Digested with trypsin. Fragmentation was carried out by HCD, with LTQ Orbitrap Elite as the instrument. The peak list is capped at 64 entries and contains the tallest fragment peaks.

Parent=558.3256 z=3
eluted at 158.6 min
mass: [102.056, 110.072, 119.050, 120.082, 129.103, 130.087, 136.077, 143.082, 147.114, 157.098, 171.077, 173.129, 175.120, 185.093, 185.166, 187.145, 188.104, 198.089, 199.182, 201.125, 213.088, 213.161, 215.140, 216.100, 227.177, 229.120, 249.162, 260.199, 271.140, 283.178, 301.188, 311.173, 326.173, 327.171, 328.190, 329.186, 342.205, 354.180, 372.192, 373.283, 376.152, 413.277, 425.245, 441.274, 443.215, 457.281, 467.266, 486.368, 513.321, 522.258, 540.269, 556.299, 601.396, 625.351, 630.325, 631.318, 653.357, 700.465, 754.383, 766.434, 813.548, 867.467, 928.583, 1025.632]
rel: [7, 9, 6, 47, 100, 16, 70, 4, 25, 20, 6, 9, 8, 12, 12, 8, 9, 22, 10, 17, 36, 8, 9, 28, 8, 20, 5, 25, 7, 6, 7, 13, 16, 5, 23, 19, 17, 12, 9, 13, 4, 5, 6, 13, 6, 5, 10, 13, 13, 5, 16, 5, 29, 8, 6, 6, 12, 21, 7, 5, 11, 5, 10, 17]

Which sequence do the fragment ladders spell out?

Precursor at m/z 558.3256 and 3+, hence neutral mass 1671.955 Da.

y ions: C-terminus first, starting mass water plus a proton (19.018):
y1 147.114: +128.096 = K
y2 260.199: +113.085 = L/I
y3 373.283: +113.084 = L/I
y4 486.368: +113.085 = L/I
y5 601.396: +115.028 = D
y6 700.465: +99.069 = V
y7 813.548: +113.083 = L/I
y8 928.583: +115.035 = D
y9 1025.632: +97.049 = P
Final y -> MH+: 647.33 = a stretch that the mass alone does not identify

Beginning at a proton (1.007), read the b ions from the N-terminus:
b? 157.098: +156.091 = a gap that may be R, or G + V (this step gives no order)
b? 271.140: +114.042 = N
b? 372.192: +101.052 = T

From b 372.192, y 1025.632 and the neutral mass: 276.15 = a gap that may be L/I + Y (this step gives no order)

So far the sequence reads [156.091]NT[276.15]PDLVDLLLK, with masses in place of the unread parts. L = Leu or Ile.

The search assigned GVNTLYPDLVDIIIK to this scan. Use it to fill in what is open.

156.091 Da is GV, whose residues add up to 156.090.
276.15 Da is LY, whose residues add up to 276.147.
Its calculated mass is 1671.945 Da, and the precursor gives 1671.955.

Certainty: 0.99
Peak identities:
  129.103 a(2)
  130.087 y(1)-NH3
  136.077 Imm-Y
  147.114 y(1)
  157.098 b(2)
  185.093 internal-PD-CO
  185.166 internal-LV-CO
  187.145 y(3) 2+
  188.104 internal-NT-CO
  198.089 internal-NT-H2O
  199.182 internal-II-CO
  201.125 internal-DL-CO
  213.088 internal-PD
  213.161 internal-LV
  215.140 internal-TL
  216.100 internal-NT
  227.177 internal-II
  229.120 internal-DL
  260.199 y(2)
  271.140 b(3)
  311.173 internal-NTL-H2O
  326.173 internal-PDL
  328.190 internal-DLV
  329.186 internal-NTL
  342.205 internal-DII
  354.180 b(4)-H2O
  372.192 b(4)
  373.283 y(3)
  376.152 internal-YPD
  425.245 internal-PDLV
  441.274 internal-LVDI
  443.215 internal-DLVD
  467.266 b(5)-H2O
  486.368 y(4)
  513.321 y(9) 2+
  540.269 internal-PDLVD
  601.396 y(5)
  630.325 b(6)-H2O
  631.318 b(6)-NH3
  653.357 internal-PDLVDI
  700.465 y(6)
  813.548 y(7)
  928.583 y(8)
  1025.632 y(9)